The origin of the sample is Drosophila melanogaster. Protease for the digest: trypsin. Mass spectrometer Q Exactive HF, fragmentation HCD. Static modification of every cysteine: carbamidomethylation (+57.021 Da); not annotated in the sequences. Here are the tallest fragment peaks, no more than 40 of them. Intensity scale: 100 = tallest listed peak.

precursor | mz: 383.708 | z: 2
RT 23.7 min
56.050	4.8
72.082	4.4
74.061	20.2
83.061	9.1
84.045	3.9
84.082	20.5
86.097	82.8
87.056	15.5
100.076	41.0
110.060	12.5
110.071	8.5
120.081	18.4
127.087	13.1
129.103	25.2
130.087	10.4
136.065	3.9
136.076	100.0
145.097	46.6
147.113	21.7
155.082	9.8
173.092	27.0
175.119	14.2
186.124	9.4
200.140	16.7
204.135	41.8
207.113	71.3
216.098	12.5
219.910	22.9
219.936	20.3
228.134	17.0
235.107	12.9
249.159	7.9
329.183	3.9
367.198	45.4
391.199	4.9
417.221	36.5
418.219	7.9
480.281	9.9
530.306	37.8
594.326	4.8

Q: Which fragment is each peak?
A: 147.113 y1, 204.135 y2, 367.198 y3, 480.281 y4, 594.326 y5, 173.092 b2, 129.103 y1-H2O, 130.087 y1-NH3, 186.124 y2-H2O, 155.082 b2-H2O, 145.097 a2, 200.140 int NL-CO, 216.098 int TN, 228.134 int NL, 329.183 int TNL, 391.199 int NLY, 74.061 imm(T), 84.082 imm(K-NH3), 86.097 imm(L/I), 87.056 imm(N), 136.076 imm(Y)

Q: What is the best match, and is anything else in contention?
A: ATNLYGK
Certainty: very strong
Not ruled out: none in contention